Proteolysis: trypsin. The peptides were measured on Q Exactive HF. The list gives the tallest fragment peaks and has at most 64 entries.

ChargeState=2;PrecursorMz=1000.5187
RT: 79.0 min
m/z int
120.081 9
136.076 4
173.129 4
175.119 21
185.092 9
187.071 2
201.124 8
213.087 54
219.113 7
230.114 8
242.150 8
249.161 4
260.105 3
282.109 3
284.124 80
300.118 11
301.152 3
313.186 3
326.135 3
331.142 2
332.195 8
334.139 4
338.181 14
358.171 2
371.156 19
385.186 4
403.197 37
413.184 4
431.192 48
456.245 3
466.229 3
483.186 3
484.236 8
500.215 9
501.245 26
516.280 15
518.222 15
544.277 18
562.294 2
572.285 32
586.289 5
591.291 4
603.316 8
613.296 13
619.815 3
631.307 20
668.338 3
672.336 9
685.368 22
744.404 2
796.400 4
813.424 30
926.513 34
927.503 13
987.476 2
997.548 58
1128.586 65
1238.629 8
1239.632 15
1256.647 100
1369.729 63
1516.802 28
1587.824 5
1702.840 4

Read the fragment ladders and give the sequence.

Precursor m/z 1000.5187 at 2+ works out to 1999.023 Da neutral mass.

From the C-terminus, the y series, with water plus one proton (19.018) as its origin:
y1 175.119: +156.101 = R
y2 338.181: +163.062 = Y
y3 501.245: +163.064 = Y
y4 572.285: +71.040 = A
y5 685.368: +113.083 = L/I
y6 813.424: +128.056 = Q
y7 926.513: +113.089 = L/I
y8 997.548: +71.035 = A
y9 1128.586: +131.038 = M
y10 1256.647: +128.061 = Q
y11 1369.729: +113.082 = L/I
y12 1516.802: +147.073 = F
y13 1587.824: +71.022 = A
y14 1702.840: +115.016 = D
The gap from the last y ion to the whole peptide (MH+) is 297.19, which corresponds to a stretch of undetermined residues

Reading the b ions from the N-terminus, with a proton (1.007) as the start:
b2 201.124: +200.117 = a gap consistent with L/I + S, or T + V
b ion 484.236: +283.112 = a stretch of undetermined residues
b ion 631.307: +147.071 = F
b ion 744.404: +113.097 = L/I

The complement of y 1702.840 lies 97.07 from b 201.124: P

The steps fix {200.117}PDAFLQMALQLAYYR, where a mass stands for residues that they leave open. Mass does not tell L from I, so L stands for either.

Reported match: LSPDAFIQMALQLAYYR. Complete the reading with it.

The gap of 200.117 is LS, calculated 200.116.
The whole peptide comes to 1999.024 Da, against 1999.023 measured.

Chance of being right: 99%
Assigned peaks: 120.081 is imm. F | 136.076 is imm. Y | 173.129 is a2 | 175.119 is y1 | 185.092 is int. SP | 187.071 is int. DA | 201.124 is b2 | 213.087 is int. PD | 219.113 is int. AF | 242.150 is int. IQ | 260.105 is int. QM | 282.109 is int. SPD-H2O | 284.124 is int. PDA | 300.118 is int. SPD | 313.186 is int. ALQ | 331.142 is int. QMA | 332.195 is int. AFI | 334.139 is int. DAF | 338.181 is y2 | 371.156 is int. SPDA | 431.192 is int. PDAF | 456.245 is a5 | 466.229 is b5-H2O | 484.236 is b5 | 501.245 is y3 | 544.277 is int. PDAFI | 572.285 is y4 | 603.316 is a6 | 613.296 is b6-H2O | 631.307 is b6 | 668.338 is y5-NH3 | 672.336 is int. PDAFIQ | 685.368 is y5 | 744.404 is b7 | 796.400 is y6-NH3 | 813.424 is y6 | 926.513 is y7 | 997.548 is y8 | 1128.586 is y9 | 1239.632 is y10-NH3 | 1256.647 is y10 | 1369.729 is y11 | 1516.802 is y12 | 1587.824 is y13 | 1702.840 is y14